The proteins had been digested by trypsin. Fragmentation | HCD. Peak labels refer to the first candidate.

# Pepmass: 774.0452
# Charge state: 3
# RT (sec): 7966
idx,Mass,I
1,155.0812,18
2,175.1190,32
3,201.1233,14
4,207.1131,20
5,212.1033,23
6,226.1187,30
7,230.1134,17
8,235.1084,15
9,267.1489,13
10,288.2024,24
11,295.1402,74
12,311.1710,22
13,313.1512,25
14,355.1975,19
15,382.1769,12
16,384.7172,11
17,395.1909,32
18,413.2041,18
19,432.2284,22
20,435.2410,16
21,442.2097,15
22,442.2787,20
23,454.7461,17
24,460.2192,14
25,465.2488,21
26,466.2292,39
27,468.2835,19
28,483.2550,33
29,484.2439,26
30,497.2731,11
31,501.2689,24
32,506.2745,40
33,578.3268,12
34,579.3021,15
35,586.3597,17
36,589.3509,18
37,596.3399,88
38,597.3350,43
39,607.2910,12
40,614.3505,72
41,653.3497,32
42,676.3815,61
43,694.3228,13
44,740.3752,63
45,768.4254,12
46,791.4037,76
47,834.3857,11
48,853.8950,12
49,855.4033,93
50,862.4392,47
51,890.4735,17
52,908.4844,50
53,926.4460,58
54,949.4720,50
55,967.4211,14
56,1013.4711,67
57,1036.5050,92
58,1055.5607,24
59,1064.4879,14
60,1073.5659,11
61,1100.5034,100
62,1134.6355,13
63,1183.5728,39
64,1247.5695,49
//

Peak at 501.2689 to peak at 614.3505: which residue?
The distance between the peaks is 113.0816, which fits the residue mass of leucine or isoleucine (L/I), 113.0841.

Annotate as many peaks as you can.
155.0812: internal PG
175.1190: y1
201.1233: internal TV
207.1131: internal SF-CO
212.1033: b2-H2O
226.1187: internal PGA
230.1134: b2
235.1084: internal SF
288.2024: y2
311.1710: b3-H2O
313.1512: internal PGAS
382.1769: internal SFF
413.2041: b4-NH3
435.2410: y3
442.2787: y4-CH4SO
460.2192: internal PGASF
483.2550: b5-H2O
484.2439: b5-NH3
501.2689: b5
506.2745: y4
586.3597: a6
596.3399: b6-H2O
607.2910: internal PGASFF
614.3505: b6
653.3497: y5
676.3815: y6-CH4SO
740.3752: y6
768.4254: b8
791.4037: y7-CH4SO
853.8950: y16++
855.4033: y7
862.4392: y8-CH4SO
908.4844: b10-H2O
926.4460: y8
949.4720: y9-CH4SO
1013.4711: y9
1036.5050: y10-CH4SO
1055.5607: b11-H2O
1073.5659: b11
1100.5034: y10
1183.5728: y11-CH4SO
1247.5695: y11

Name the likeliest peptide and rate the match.
QTVTALPGASFFSSADSFAM[Oxidation]IR [secure, 99%]

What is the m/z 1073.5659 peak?
m/z: 1073.5659 | Ion: b11 | Description: the first 11 residues (QTVTALPGASF), charge 1+

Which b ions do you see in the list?
b2, b5, b6, b8 and b11.